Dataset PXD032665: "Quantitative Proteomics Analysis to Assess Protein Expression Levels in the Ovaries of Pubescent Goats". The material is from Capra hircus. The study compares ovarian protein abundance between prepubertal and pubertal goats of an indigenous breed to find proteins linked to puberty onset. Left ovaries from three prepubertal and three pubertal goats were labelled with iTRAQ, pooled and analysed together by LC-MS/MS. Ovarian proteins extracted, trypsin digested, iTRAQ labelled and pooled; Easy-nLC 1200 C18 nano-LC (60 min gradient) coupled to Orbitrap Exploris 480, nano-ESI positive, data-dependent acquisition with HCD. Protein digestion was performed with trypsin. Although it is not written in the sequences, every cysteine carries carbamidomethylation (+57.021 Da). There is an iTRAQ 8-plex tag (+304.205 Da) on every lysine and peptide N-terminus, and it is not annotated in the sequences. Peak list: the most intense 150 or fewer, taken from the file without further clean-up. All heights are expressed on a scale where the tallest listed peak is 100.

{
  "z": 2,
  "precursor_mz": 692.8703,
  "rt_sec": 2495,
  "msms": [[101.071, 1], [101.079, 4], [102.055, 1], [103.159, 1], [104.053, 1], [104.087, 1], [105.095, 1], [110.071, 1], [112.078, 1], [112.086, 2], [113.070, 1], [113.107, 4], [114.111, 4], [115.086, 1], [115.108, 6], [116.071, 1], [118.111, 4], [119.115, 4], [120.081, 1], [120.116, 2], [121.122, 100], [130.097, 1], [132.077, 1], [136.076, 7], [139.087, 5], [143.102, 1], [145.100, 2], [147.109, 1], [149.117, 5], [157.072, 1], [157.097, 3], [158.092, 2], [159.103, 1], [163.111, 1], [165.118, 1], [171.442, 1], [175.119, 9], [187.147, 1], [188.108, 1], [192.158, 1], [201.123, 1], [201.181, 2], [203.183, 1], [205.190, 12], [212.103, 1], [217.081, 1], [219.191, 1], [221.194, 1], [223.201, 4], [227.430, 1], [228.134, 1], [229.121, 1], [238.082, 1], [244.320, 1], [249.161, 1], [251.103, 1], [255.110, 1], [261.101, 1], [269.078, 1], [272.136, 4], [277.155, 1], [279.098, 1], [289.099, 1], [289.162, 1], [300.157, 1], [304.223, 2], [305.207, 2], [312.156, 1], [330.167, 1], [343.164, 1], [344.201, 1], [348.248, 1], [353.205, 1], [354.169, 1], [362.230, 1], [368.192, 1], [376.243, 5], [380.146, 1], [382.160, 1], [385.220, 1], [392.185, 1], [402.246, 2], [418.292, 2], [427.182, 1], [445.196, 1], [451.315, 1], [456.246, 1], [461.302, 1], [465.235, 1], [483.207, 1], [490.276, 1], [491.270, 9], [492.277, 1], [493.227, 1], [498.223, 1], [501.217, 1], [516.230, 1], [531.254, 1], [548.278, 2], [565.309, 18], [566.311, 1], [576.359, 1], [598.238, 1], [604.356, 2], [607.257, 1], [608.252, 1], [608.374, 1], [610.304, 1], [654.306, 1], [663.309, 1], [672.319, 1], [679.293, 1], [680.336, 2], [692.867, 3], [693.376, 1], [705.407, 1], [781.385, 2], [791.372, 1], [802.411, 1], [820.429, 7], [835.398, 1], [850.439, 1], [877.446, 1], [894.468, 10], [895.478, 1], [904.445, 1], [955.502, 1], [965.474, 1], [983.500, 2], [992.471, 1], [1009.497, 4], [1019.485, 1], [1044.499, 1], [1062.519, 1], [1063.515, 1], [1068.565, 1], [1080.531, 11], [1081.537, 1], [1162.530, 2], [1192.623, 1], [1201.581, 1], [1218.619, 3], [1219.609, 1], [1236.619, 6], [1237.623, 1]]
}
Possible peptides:
1. ADLTDYLNR (prob. 99%)
PTMs: only the fixed ones
Chemical formula: C53[13C]7H97N16[15N]O20
Error: -2.9 ppm
Share of listed intensity explained: 62%
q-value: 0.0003
Protein: Cytochrome b-c1 complex subunit 1, mitochondrial (LOC102188264, A0A8C2S1J5)
Residues: 214-222
Organism: Capra hircus
Order not fixed by the main ion series: none
Fragment annotation: y1 175.119, y2 289.162, y3 402.246, y4 565.309, y5 680.336, y6 781.385, y7 894.468, y8 1009.497, b3 604.356, b4 705.407, b5 820.429, b6 983.500, y1-17 158.092, y2-17 272.136, y3-17 385.220, y4-17 548.278, y5-17 663.309, y7-17 877.446, y8-17 992.471, b8-18 1192.623, a3 576.359, a6 955.502, TD internal 217.081, LN internal 228.134, YL-28 internal 249.161, DY-28 internal 251.103, YL internal 277.155, DY internal 279.098, DLT-18 internal 312.156, DLT internal 330.167, TDY internal 380.146, DLTD internal 445.196, LTDY internal 493.227, imm R-17 112.086, imm Y 136.076, reporter 113.107, reporter 114.111, reporter 115.108, reporter 118.111, reporter 119.115, reporter 120.116, reporter 121.122, y4 13C 566.311, y7 13C 895.478